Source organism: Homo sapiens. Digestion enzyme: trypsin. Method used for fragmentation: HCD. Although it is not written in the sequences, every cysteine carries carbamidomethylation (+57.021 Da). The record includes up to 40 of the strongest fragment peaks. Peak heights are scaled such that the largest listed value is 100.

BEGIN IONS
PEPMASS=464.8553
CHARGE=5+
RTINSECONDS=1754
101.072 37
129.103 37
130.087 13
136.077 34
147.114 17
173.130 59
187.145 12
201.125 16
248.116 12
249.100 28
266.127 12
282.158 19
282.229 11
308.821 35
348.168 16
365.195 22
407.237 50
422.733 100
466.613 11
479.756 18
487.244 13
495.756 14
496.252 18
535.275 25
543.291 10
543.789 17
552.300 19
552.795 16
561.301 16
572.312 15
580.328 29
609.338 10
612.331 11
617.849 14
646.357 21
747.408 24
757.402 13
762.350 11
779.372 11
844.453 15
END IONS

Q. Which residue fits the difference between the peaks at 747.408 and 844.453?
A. The step is 97.045; proline (P) has residue mass 97.053 and matches it.

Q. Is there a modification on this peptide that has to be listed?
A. Negative.

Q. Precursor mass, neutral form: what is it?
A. Subtract 1.00728 from the m/z and multiply the result by 5: 2319.240 Da.

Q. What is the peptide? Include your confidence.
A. QHVIDGEKTIIQNPTDQQKK
Assignment confidence: almost certain
Other candidates: none in contention

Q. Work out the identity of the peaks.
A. 147.114 (y1) | 646.357 (y5) | 747.408 (y6) | 844.453 (y7) | 422.733 (y7^2+) | 282.158 (y7^3+) | 479.756 (y8^2+) | 543.789 (y9^2+) | 266.127 (b2) | 365.195 (b3) | 779.372 (b7) | 561.301 (b10^2+) | 617.849 (b11^2+) | 129.103 (y1-H2O) | 130.087 (y1-NH3) | 535.275 (y9-NH3^2+) | 248.116 (b2-H2O) | 249.100 (b2-NH3) | 348.168 (b3-NH3) | 762.350 (b7-NH3) | 495.756 (b9-H2O^2+) | 496.252 (b9-NH3^2+) | 552.300 (b10-H2O^2+) | 552.795 (b10-NH3^2+) | 609.338 (b11-NH3^2+) | 101.072 (a1)

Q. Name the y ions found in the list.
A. y1, y5, y6, y7, y8 and y9.

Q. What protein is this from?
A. Proliferation-associated protein 2G4 (PA2G4, Q9UQ80), residues 192 to 211.